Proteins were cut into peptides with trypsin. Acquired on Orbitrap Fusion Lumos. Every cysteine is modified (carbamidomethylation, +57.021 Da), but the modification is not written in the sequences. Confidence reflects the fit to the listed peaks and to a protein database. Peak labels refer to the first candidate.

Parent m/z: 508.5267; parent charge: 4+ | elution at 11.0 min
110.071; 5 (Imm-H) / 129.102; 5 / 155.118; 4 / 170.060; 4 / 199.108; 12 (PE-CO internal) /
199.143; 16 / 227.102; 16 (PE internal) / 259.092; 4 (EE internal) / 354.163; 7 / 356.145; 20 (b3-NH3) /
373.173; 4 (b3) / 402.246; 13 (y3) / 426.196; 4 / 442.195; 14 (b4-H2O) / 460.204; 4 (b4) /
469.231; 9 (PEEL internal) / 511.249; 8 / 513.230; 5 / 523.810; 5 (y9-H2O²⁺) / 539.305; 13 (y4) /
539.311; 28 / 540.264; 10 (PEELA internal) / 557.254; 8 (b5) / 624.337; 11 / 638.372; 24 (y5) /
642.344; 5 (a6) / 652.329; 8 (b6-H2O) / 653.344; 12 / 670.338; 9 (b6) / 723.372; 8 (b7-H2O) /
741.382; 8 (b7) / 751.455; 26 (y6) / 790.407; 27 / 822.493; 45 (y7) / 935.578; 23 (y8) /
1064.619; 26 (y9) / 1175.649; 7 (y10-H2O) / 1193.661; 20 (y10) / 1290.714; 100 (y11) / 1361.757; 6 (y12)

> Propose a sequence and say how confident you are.
EDKSPIAPEELALVHNLR
Assignment confidence: very high